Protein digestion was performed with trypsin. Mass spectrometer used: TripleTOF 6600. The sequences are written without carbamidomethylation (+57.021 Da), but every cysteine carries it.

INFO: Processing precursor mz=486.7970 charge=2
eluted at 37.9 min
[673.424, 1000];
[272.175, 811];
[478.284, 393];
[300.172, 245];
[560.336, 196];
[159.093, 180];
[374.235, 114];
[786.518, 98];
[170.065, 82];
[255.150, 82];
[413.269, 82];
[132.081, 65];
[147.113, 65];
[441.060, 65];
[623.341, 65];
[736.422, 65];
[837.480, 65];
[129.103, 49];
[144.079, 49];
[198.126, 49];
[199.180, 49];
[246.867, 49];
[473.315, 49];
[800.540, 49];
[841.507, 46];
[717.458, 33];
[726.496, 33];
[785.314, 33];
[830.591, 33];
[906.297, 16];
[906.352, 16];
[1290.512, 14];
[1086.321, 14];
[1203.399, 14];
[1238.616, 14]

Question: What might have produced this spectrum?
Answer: WILSVLNK, very high

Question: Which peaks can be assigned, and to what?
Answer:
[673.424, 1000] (y6);
[272.175, 811] (a2);
[478.284, 393] (prec-NH3^2);
[300.172, 245] (b2);
[560.336, 196] (y5);
[159.093, 180] (W immonium);
[374.235, 114] (y3);
[786.518, 98] (y7);
[170.065, 82] (unknown);
[255.150, 82] (unknown);
[413.269, 82] (unknown);
[132.081, 65] (unknown);
[147.113, 65] (y1);
[441.060, 65] (unknown);
[623.341, 65] (unknown);
[736.422, 65] (unknown);
[837.480, 65] (unknown);
[129.103, 49] (y1-H2O);
[144.079, 49] (unknown);
[198.126, 49] (unknown);
[199.180, 49] (unknown);
[246.867, 49] (unknown);
[473.315, 49] (y4);
[800.540, 49] (unknown);
[841.507, 46] (unknown);
[717.458, 33] (unknown);
[726.496, 33] (unknown);
[785.314, 33] (unknown);
[830.591, 33] (unknown);
[906.297, 16] (unknown);
[906.352, 16] (unknown);
[1290.512, 14] (unknown);
[1086.321, 14] (unknown);
[1203.399, 14] (unknown);
[1238.616, 14] (unknown)